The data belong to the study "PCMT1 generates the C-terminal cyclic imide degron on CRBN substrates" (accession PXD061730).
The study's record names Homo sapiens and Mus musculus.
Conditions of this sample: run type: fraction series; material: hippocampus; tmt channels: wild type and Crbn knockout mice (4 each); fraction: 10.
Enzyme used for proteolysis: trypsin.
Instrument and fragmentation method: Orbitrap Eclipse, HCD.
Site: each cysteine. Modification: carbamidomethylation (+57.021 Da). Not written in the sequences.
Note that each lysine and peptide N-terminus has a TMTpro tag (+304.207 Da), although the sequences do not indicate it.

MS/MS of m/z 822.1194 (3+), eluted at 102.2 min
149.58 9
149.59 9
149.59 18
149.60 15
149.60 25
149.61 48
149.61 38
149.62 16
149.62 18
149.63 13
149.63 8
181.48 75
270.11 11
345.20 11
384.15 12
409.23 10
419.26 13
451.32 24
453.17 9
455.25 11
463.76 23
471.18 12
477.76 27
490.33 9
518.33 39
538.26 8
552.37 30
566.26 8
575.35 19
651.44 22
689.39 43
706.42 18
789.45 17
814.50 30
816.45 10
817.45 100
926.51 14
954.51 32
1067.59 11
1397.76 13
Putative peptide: GGVGNQHIPGDNSIYVTK 99%
Elemental formula: C96[13C]14H176N26[15N]4O33
Calculated monoisotopic mass: 2463.3367 Da
Precursor error: -0.1 ppm
Cleavages seen: 11 of 17
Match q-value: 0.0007
Neutral mass: 2463.336 Da
Order taken from the database: G1-G2, P9-I14
Marked peaks: PGD internal = 270.11, PGDN internal = 384.15, b2+ = 419.26, y1+ = 451.32, PGDNS internal = 471.18, b7++ = 477.76, a3+ = 490.33, b3+ = 518.33, y2+ = 552.37, b4+ = 575.35, y3+ = 651.44, b5+ = 689.39, a6+ = 789.45, y4+ = 814.50, precursor-NH3+++ = 816.45, b6+ = 817.45, a7+ = 926.51, b7+ = 954.51, b8+ = 1067.59, y10+ = 1397.76